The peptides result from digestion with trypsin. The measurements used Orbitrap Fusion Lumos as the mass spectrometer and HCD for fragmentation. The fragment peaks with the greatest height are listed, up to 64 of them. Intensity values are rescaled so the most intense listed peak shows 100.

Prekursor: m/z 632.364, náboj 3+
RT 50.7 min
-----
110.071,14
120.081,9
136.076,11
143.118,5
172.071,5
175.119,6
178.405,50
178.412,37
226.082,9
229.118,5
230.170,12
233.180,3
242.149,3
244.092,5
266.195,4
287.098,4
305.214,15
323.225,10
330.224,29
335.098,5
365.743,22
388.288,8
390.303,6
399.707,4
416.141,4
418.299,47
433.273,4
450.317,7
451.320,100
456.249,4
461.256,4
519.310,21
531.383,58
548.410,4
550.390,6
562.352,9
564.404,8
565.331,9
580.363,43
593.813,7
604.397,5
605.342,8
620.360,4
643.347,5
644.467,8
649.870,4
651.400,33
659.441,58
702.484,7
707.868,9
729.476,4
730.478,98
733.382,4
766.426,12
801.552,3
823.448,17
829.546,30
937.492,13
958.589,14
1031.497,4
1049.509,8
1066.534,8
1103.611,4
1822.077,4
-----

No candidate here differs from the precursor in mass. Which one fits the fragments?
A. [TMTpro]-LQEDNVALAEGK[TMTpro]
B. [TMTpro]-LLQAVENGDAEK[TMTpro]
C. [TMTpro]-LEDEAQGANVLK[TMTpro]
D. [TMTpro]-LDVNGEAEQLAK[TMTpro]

Answer: B ([TMTpro]-LLQAVENGDAEK[TMTpro]). Matched b and y ions stand at 2 for A, 13 for B, 3 for C and 2 for D.

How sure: 0.99
What each peak is: y1 (451.320), b4 (730.478), b3 (659.441), b2 (531.383), b1 (418.299), y2 (580.363), y3 (651.400), b5 (829.546), y5 (823.448), whole tag (305.214), b6 (958.589), y6 (937.492), y4 (766.426), EN-H2O internal (226.082), y2-H2O (562.352), y7 (1066.534), y7-NH3 (1049.509), a4 (702.484), a1 (390.303), NG internal (172.071), VE internal (229.118), EN internal (244.092), NGD internal (287.098), ENGD internal (416.141), LQ internal (242.149), a5 (801.552)